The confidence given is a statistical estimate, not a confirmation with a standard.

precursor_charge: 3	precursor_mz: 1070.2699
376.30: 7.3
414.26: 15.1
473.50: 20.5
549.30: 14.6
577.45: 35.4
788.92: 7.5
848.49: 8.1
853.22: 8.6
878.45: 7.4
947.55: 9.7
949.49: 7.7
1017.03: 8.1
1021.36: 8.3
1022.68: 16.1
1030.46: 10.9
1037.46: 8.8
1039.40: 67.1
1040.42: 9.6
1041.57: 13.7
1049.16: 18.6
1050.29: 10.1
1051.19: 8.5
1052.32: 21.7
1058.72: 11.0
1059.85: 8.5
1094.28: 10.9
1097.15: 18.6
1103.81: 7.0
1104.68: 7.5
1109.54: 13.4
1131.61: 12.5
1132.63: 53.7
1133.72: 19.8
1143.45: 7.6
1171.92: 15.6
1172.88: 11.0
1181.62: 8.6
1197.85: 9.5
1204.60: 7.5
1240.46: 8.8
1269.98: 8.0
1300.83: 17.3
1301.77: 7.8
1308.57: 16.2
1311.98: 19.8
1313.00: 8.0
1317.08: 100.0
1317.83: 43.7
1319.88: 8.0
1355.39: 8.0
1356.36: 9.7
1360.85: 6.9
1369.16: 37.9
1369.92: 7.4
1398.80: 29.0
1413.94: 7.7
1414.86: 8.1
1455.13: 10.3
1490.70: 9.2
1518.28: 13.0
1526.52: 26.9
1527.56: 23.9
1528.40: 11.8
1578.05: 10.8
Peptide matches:
1. (tmt)-ALYPSSVGQPFQGAYLEINK(tmt)NPK(tmt) (confident, 99%)
Molecular formula: C140[13C]12H237N32[15N]3O40 | Theoretical neutral mass: 3207.7901 Da | Source protein: Unconventional myosin-Ib (MYO1B, O43795) | Species: Homo sapiens | Residues whose order the peaks leave open: P4-S6, G8-Q9, P10-Q12, G13-A14, N19-K20
Fragment matches: y(1) 376.30 | b(2) 414.26 | y(2) 473.50 | a(3) 549.30 | b(3) 577.45 | y(9)++ 788.92 | b(6) 848.49 | y(11)++ 853.22 | y(20)+++ 878.45 | b(7) 947.55 | y(14)++ 1039.40 | y(5) 1058.72 | y(5) 13C 1059.85 | y(15)-H2O++ 1094.28 | a(9) 1104.68 | y(16)++ 1131.61 | b(9) 1132.63 | b(9) 13C 1133.72 | y(6) 1171.92 | y(6) 13C 1172.88 | y(17)++ 1181.62 | y(7) 1300.83 | y(7) 13C 1301.77 | b(20)++ 1311.98 | y(20)++ 1317.08 | b(21)++ 1369.16 | y(8) 1413.94 | y(8) 13C 1414.86 | y(22)++ 1455.13

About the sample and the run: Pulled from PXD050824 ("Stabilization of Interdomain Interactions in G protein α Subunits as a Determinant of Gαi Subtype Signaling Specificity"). This one is from Homo sapiens. The proteins were cleaved with trypsin. Setup: Orbitrap Fusion, CID. The fragment scans are low resolution (about ±0.5 m/z).